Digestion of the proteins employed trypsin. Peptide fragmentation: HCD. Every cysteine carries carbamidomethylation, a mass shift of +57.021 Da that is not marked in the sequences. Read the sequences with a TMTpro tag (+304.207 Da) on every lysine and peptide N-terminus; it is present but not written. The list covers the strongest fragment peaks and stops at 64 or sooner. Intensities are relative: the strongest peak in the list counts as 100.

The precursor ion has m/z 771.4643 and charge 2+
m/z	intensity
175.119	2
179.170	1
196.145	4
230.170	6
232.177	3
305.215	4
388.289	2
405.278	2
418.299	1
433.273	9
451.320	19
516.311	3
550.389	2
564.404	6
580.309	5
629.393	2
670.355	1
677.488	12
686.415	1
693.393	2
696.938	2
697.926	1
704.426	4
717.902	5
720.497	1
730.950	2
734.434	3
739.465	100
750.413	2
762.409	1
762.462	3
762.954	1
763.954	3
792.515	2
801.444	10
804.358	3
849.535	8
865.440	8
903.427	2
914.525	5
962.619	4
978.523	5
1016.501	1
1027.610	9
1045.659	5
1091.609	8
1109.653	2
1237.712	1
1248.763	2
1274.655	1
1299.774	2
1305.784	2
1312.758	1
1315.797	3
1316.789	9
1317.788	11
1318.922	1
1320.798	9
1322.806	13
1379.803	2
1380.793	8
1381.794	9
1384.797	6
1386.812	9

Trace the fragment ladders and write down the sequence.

Precursor record: m/z 771.4643 | charge 2+ | neutral mass 1540.914 Da.

y ladder as read from the C-terminus, with water plus a proton (19.018) as the base:
y1 451.320: +432.302 = K(+304.21)
y2 564.404: +113.084 = L/I
y3 677.488: +113.084 = L/I
y4 792.515: +115.027 = D
y5 849.535: +57.020 = G
y6 962.619: +113.084 = L/I
y7 1109.653: +147.034 = M(+15.99)
Last y ion to MH+: 432.27 = Q with the terminal +304.21

b series, reading in from the N-terminus, initial value a proton (1.007):
b1 433.273: +432.266 = Q with the terminal +304.21
b2 580.309: +147.036 = M(+15.99)
b3 693.393: +113.084 = L/I
b4 750.413: +57.020 = G
b5 865.440: +115.027 = D
b6 978.523: +113.083 = L/I
b7 1091.609: +113.086 = L/I
Delta mass, final b ion to full peptide (MH+ minus water): 432.30 = K(+304.21)

The peptide in the match is QM[Oxidation]LGDLIK, at 1540.914 Da by calculation. The mass differences alone cannot distinguish L from I.

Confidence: 0.99
Annotation:
whole tag	305.215
a1	405.278
b1	433.273
y1	451.320
b2-CH4SO	516.311
y2	564.404
b2	580.309
b3-CH4SO	629.393
y3	677.488
b4-CH4SO	686.415
b3	693.393
precursor-CH4SO++	739.465
b4	750.413
precursor-H2O++	762.462
precursor-NH3++	762.954
y4	792.515
b5-CH4SO	801.444
y5	849.535
b5	865.440
b6-CH4SO	914.525
y6	962.619
b6	978.523
b7-CH4SO	1027.610
y7-CH4SO	1045.659
b7	1091.609
y7	1109.653